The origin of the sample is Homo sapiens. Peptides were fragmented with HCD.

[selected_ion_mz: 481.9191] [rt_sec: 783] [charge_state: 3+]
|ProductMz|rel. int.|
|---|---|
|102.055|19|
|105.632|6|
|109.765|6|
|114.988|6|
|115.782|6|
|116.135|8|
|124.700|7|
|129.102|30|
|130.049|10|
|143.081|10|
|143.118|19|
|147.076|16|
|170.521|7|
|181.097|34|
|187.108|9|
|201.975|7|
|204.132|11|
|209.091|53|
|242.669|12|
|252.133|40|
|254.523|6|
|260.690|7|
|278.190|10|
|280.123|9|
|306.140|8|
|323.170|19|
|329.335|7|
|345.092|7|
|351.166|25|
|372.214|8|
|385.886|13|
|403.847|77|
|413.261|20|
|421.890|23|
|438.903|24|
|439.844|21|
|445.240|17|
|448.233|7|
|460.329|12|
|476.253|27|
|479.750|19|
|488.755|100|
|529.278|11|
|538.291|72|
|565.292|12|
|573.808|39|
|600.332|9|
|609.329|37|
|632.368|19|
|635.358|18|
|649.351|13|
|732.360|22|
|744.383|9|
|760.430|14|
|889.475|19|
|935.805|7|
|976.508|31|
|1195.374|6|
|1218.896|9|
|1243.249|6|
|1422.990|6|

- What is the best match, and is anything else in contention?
  EPAAVSEQGDKKGK [0.99]

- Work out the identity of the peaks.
  m/z 204.132: y2
m/z 460.329: y4
m/z 632.368: y6
m/z 760.430: y7
m/z 889.475: y8
m/z 445.240: y8^2
m/z 976.508: y9
m/z 488.755: y9^2
m/z 538.291: y10^2
m/z 573.808: y11^2
m/z 609.329: y12^2
m/z 438.903: y13^3
m/z 129.102: y1-H2O
m/z 187.108: y2-NH3
m/z 479.750: y9-H2O^2
m/z 529.278: y10-H2O^2
m/z 565.292: y11-NH3^2
m/z 600.332: y12-H2O^2
m/z 649.351: y13-NH3^2
m/z 209.091: b2-H2O
m/z 351.166: b4-H2O
m/z 102.055: a1
m/z 476.253: precursor-NH3^3
m/z 143.081: int AA